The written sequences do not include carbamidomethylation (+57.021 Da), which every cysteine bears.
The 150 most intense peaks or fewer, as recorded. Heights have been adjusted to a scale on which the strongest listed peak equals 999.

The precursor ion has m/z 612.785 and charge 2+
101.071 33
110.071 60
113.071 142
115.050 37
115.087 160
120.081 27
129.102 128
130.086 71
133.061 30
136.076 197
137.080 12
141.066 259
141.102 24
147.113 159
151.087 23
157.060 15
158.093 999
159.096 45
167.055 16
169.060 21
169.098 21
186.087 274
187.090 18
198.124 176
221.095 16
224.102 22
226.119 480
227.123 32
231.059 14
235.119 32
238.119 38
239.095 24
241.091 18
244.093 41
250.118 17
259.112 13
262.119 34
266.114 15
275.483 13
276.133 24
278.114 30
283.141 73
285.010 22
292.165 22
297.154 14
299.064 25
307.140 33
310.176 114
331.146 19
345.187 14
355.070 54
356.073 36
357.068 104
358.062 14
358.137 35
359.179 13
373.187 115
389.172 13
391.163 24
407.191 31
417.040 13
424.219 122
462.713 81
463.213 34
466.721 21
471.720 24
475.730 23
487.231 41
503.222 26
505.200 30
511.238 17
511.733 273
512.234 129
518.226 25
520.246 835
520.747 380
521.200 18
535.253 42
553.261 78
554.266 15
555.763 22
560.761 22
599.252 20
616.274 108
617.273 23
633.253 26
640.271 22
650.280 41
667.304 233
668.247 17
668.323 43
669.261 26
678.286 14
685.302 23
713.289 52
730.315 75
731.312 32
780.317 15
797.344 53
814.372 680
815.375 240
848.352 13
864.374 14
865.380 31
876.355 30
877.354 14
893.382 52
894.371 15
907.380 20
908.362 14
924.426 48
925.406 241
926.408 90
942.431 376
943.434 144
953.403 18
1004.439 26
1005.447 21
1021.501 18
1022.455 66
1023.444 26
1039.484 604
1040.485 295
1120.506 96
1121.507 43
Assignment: NAPQFNENYK - very high, 99%
Mods: none
Formula: C54H77N15O18
Theoretical neutral mass: 1223.5571 Da
Bonds covered: 9 of 9
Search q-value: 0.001
Order taken from the database: none
Annotated peaks: 147.113 y1, 310.176 y2, 424.219 y3, 553.261 y4, 667.304 y5, 814.372 y6, 942.431 y7, 471.720 y7^2, 1039.484 y8, 520.246 y8^2, 555.763 y9^2, 186.087 b2, 283.141 b3, 129.102 y1-18, 130.086 y1-17, 292.165 y2-18, 407.191 y3-17, 535.253 y4-18, 650.280 y5-17, 797.344 y6-17, 924.426 y7-18, 925.406 y7-17, 462.713 y7-18^2, 1022.455 y8-17, 511.238 y8-18^2, 511.733 y8-17^2, 169.060 b2-17, 266.114 b3-17, 158.093 a2, 141.102 AP-28 internal, 169.098 AP internal, 198.124 PQ-28 internal, 226.119 PQ internal, 244.093 NE internal, 250.118 NY-28 internal, 262.119 FN internal, 276.133 QF internal, 278.114 NY internal, 297.154 APQ internal, 358.137 NEN internal, 373.187 PQF internal, 391.163 FNE internal, 487.231 PQFN internal, 521.200 NENY internal, 616.274 PQFNE internal, 730.315 PQFNEN internal, 101.071 imm Q, 120.081 imm F, 136.076 imm Y, 137.080 imm Y+i, 159.096 a2+i, 187.090 b2+i, 227.123 PQ internal+i, 463.213 y7-18^2+i, 512.234 y8-17^2+i, 520.747 y8^2+i, 554.266 y4+i, 617.273 PQFNE internal+i, 731.312 PQFNEN internal+i, 815.375 y6+i, 926.408 y7-17+i, 943.434 y7+i, 1040.485 y8+i

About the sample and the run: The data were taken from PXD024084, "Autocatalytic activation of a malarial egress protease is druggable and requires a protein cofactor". The sample material stems from Plasmodium falciparum 3D7. The study examines how the malaria parasite egress protease SERA6 is activated at egress. Internally HA-tagged SERA6 (SERA6-mTAP) was immunoprecipitated from schizonts sampled over the course of egress. Coomassie-stained gel bands were analysed by peptide mapping to define the processed SERA6 species and co-purifying proteins. Conditions of this sample: material: schizonts (in human erythrocytes); extract: anti-HA immunoprecipitate, SDS-PAGE gel band; fraction: gel band I. The digestion used trypsin. Acquisition: HCD on Orbitrap Fusion Lumos.